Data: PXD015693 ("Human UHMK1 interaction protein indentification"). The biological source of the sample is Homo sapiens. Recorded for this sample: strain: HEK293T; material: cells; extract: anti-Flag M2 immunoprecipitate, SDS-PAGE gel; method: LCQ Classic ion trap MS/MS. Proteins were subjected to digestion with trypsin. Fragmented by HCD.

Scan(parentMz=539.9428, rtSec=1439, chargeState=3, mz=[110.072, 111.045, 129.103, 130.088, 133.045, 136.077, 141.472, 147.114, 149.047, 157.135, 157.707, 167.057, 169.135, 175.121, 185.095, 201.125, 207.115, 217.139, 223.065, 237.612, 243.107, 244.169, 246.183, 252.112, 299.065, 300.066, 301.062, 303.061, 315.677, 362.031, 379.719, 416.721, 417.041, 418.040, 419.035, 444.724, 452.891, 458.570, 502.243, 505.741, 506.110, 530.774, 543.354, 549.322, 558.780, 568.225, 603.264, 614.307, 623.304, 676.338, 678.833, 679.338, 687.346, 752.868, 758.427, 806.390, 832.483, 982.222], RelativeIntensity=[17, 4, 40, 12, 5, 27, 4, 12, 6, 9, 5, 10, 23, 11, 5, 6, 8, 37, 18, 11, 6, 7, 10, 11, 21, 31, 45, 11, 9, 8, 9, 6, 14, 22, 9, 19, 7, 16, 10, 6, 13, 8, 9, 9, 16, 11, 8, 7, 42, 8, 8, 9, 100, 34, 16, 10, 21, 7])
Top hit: IMKELDEEGNQRR
Match confidence: 99%
Modifications: none
Organism: Homo sapiens
Neutral mass: 1616.807 Da
What each peak is: y1 175.121 | y5^2 315.677 | y7^2 444.724 | y8^2 502.243 | y9^2 558.780 | y10^2 623.304 | y11^2 687.346 | y11^3 458.570 | y12^2 752.868 | y10-18^2 614.307 | y11-17^2 678.833 | a2 217.139 | y11-17^2 M+1 679.338